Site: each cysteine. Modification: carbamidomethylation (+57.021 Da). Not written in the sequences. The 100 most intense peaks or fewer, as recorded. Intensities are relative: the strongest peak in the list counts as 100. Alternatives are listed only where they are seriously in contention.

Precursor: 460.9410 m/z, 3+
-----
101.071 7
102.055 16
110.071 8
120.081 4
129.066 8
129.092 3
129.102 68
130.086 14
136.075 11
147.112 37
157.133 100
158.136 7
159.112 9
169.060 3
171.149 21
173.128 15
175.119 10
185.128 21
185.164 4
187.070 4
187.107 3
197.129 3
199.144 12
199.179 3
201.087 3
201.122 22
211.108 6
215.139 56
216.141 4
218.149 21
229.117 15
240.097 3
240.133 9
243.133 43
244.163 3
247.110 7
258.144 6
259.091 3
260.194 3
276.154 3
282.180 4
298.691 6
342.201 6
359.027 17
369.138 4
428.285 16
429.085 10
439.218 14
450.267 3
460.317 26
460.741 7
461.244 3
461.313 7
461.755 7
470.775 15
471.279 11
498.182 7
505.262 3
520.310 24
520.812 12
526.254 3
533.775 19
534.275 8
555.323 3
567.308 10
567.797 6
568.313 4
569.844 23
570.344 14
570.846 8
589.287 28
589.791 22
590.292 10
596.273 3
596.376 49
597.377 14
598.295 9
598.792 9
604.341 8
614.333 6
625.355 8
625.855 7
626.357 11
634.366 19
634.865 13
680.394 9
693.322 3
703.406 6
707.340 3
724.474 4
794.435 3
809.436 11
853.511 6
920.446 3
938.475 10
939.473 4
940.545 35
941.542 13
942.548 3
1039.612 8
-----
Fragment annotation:
y1 +K: 147.112
y2 +A: 218.149
y4 +PI: 428.285
y6 +PA: 596.376
y6++: 298.691
y7 +K: 724.474
y8 +E: 853.511
y9 +S: 940.545
y9++: 470.775
y10 +V: 1039.612
y10++: 520.310
y11++ +V: 569.844
y12++ +E: 634.366
b2 +IE: 243.133
b3 +V: 342.201
y1-H2O: 129.102
y1-NH3: 130.086
y2-NH3: 201.122
y12-H2O++: 625.355
a2: 215.139
int API: 282.180
int PAPIA: 450.267
imm E: 102.055
a2 M+1: 216.141
y9++ M+1: 471.279
y10++ M+1: 520.812
y11++ M+1: 570.344
y11++ M+2: 570.846
y6 M+1: 597.377
y12-H2O++ M+1: 625.855
y12-H2O++ M+2: 626.357
y12++ M+1: 634.865
y9 M+1: 941.542
y9 M+2: 942.548
Proposed sequence: IEVVSEKPAPIAK, very strong
Mods: none; Error: -0.9 ppm; Explained intensity: 50%; Bonds covered: 10 of 12; Source protein: MICOS complex subunit MIC60 (100123668, A0A7M7LUE4); Residues: 205-217; Species: Nasonia vitripennis; Stretches of unproven order: P8-A9, P10-I11
Probably mixed in: AIEGAEELKYEK, 3+, precursor 460.57. Ions: b2 185.128, y2 276.154, y3 439.218, y5 680.394, y6 809.436, y7 938.475

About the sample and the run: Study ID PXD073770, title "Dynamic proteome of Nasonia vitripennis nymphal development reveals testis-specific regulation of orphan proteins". The sample is from Nasonia vitripennis. Digestion was done with trypsin. The data come from Q Exactive HF.